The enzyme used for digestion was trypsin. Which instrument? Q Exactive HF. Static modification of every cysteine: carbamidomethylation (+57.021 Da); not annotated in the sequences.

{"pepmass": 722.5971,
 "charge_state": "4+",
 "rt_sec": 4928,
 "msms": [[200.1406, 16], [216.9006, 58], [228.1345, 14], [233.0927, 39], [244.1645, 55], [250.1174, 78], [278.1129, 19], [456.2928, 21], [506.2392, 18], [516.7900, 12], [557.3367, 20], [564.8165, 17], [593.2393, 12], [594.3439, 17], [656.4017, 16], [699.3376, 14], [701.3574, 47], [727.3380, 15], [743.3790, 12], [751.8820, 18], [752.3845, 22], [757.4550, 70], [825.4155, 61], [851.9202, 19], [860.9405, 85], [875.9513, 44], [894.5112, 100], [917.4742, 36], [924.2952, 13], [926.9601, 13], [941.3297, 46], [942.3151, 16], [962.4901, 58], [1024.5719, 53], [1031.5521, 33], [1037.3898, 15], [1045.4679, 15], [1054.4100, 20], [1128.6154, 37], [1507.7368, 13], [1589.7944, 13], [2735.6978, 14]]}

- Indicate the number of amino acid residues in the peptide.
  A total of 26 residues.

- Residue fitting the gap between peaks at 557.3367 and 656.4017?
  Spacing 99.0650 -> valine (V), residue mass 99.0684.

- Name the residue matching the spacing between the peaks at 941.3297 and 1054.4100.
  Taking the difference yields 113.0803, in agreement with leucine or isoleucine (L/I), residue mass 113.0841.

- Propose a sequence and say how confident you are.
  NYSDDTMNILAFTGDTPHHTVTPIAR
Estimated probability: 99%
Alternatives: n/a

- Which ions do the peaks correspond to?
  456.2928: y(4) | 557.3367: y(5) | 656.4017: y(6) | 757.4550: y(7) | 894.5112: y(8) | 1128.6154: y(10) | 564.8165: y(10)^2 | 701.3574: y(13)^2 | 751.8820: y(14)^2 | 825.4155: y(15)^2 | 860.9405: y(16)^2 | 917.4742: y(17)^2 | 278.1129: b(2) | 941.3297: b(8) | 1054.4100: b(9) | 743.3790: y(14)-NH3^2 | 851.9202: y(16)-H2O^2 | 924.2952: b(8)-NH3 | 1037.3898: b(9)-NH3 | 250.1174: a(2) | 200.1406: int NI-CO | 228.1345: int NI | 233.0927: int TM | 752.3845: y(14)^2 M+1

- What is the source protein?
  Galactose-1-phosphate uridylyltransferase (galT, P96994), residues 328 to 353.

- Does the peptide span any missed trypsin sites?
  None were missed.

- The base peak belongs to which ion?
  The signal at m/z 894.5112 is annotated y(8): the last 8 residues (HTVTPIAR), charge 1+.

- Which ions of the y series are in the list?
  y4, y5, y6, y7, y8, y10, y13, y14, y15, y16 and y17.